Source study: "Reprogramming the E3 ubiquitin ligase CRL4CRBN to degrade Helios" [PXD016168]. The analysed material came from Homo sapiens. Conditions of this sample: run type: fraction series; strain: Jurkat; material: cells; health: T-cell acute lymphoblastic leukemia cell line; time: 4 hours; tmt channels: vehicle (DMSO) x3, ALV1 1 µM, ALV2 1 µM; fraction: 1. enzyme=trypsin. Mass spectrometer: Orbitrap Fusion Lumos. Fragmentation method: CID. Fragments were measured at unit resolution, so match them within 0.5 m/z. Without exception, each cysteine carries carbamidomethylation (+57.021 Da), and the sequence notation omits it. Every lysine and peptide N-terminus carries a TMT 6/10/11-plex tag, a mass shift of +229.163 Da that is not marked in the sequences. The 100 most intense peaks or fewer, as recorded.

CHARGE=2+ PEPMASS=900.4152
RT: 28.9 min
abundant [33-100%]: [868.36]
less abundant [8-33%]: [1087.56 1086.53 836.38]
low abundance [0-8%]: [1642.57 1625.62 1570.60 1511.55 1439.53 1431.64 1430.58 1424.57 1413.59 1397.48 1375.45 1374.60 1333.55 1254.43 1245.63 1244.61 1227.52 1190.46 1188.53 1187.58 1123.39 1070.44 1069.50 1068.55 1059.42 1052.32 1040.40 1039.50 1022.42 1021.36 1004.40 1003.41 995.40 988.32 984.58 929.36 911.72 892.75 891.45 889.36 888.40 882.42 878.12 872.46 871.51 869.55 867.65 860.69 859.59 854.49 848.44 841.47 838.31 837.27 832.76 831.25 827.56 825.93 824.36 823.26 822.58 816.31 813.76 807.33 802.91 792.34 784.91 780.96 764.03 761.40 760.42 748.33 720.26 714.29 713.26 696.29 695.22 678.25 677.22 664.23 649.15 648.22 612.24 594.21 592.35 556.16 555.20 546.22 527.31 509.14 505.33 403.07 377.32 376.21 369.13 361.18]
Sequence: MGQMAM(ox)GGAM(ox)GINNR
How sure: outside chance
Competing matches: M(ox)GQMAMGGAM(ox)GINNR (outside chance); M(ox)GQMAM(ox)GGAMGINNR (outside chance); M(ox)GQM(ox)AMGGAMGINNR (outside chance)
The doubt is over which residue is modified.
Neutral mass: 1798.816 Da
Assigned peaks under the best match:
mz,ion
891.45,prec-18(2+)